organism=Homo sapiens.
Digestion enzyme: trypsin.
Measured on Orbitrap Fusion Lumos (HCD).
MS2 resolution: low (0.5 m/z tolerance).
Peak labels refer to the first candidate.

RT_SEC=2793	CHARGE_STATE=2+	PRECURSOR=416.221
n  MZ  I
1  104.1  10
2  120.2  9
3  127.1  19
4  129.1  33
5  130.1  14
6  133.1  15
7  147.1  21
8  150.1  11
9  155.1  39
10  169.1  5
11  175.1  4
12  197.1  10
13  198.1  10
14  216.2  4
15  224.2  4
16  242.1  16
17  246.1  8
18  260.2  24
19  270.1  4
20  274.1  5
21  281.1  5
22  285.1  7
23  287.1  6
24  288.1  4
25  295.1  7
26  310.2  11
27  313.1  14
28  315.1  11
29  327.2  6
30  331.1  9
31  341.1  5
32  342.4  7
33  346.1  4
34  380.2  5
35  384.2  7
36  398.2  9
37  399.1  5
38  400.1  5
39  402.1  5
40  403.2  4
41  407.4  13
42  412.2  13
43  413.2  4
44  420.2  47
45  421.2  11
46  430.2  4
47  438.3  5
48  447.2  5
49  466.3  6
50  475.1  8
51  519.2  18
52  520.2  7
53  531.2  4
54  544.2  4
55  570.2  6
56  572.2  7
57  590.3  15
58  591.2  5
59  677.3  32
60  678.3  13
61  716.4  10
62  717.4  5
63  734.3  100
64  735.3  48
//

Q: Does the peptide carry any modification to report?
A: Yes, the peptide is modified: carbamidomethylation on C6.

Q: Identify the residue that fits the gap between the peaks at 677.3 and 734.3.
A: With a residue mass of 57.0, glycine (G) matches the gap of 57.0.

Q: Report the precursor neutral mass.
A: 830.427 Da, from (m/z − 1.00728) × 2.

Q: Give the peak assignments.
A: y1 +K (147.1), y2 +L (260.2), y3 +C[Carbamidomethyl] (420.2), y4 +V (519.2), y5 +A (590.3), y6 +S (677.3), y7 +G (734.3), b2 +PG (155.1), b4 +SA (313.1), b5 +V (412.2), b6 +C[Carbamidomethyl] (572.2), y1-H2O (129.1), y3-H2O (402.1), y7-H2O (716.4), b3-H2O (224.2), b4-H2O (295.1), a2 (127.1), a4 (285.1), a5 (384.2), a6 (544.2), b3 or y2-H2O (242.1), prec-H2O²⁺ (407.4), b5 13C (413.2), y3 13C (421.2), y4 13C (520.2), y5 13C (591.2), y6 13C (678.3), y7 13C (735.3)

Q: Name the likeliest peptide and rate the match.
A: PGSAVC[Carbamidomethyl]LK
Assignment confidence: 0.90